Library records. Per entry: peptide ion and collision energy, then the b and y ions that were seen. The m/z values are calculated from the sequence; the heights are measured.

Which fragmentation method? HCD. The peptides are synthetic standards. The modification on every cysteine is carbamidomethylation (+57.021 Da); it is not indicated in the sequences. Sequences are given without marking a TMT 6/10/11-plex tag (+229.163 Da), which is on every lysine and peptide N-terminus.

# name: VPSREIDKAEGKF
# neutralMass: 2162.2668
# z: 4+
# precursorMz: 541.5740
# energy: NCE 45
               m/z relative abundance                Ion
           329.239                100                 b1
           513.793                 47             b7(2+)
           569.355                 32             y6(2+)
           580.366                 32                 y3
           709.408                 18                 y4
           335.216                 15             b4(2+)
           612.352                 15            y12(3+)
           626.869                 15             y7(2+)
           780.445                 15                 y5
           513.323                 13                 b3
          1026.578                 10                 b7
           399.737                  9             b5(2+)
           683.411                  8             y8(2+)
           747.932                  8             y9(2+)
           918.025                  7            y12(2+)
           523.344                  6                 y2
           528.643                  6            b10(3+)
           456.279                  4             b6(2+)
           166.086                  3                 y1
           426.291                  3                 b2
           461.950                  3             b8(3+)
           820.972                  3            b11(2+)
           547.651                  2            b11(3+)
           798.467                  2                 b5
           550.991                  1            y10(3+)

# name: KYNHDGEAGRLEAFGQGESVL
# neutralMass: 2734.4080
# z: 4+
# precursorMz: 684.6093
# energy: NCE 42
               m/z relative abundance                Ion
           558.814                100             b5(2+)
           132.102                 68                 y1
           610.328                 49            b12(3+)
           432.771                 42             b3(2+)
           702.037                 39            b15(3+)
           634.007                 34            b13(3+)
           501.300                 28             b4(2+)
           763.731                 28            b17(3+)
           651.846                 26             b7(2+)
           231.170                 25                 y2
           744.724                 24            b16(3+)
           683.030                 21            b14(3+)
           587.428                 20                 b1
          1116.582                 20            b16(2+)
           294.218                 17             b1(2+)
           529.620                 16            b10(3+)
           587.324                 13             b6(2+)
           687.364                 13             b8(2+)
           375.749                 12             b2(2+)
           864.534                 12                 b3
          1052.552                 11            b15(2+)
           914.989                 10            b12(2+)
           950.508                 10            b13(2+)
           715.875                  9             b9(2+)
           372.878                  8             b5(3+)
           806.745                  8            b18(3+)
           434.900                  6             b7(3+)
           391.885                  5             b6(3+)
          1024.042                  5            b14(2+)
          1145.092                  5            b17(2+)
           567.314                  4            b11(3+)
           750.491                  4                 b2
           836.415                  4                 y8
           477.586                  3             b9(3+)

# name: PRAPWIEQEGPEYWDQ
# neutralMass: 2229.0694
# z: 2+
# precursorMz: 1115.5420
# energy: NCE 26
               m/z relative abundance                Ion
          1042.507                100            b15(2+)
           891.954                 39            b13(2+)
           810.423                 29            b12(2+)
           984.994                 28            b14(2+)
          1336.721                 17                 b9
           894.363                 13                 y7
           950.577                 11                 b6
          1079.620                 11                 b7
           448.183                  7                 y3
           554.361                  7                 b3
          1207.678                  7                 b8
           837.341                  6                 y6
          1393.743                  6                b10
           262.103                  5                 y2
           611.246                  5                 y4
           668.864                  4             b9(2+)
           837.493                  4                 b5
          1151.464                  4                 y9
           147.076                  3                 y1
           483.324                  3                 b2
           697.375                  3            b10(2+)
          1023.405                  3                 y8
          1619.838                  3                b12
          1782.901                  3                b13
          1280.507                  2                y10
          1676.723                  1                y13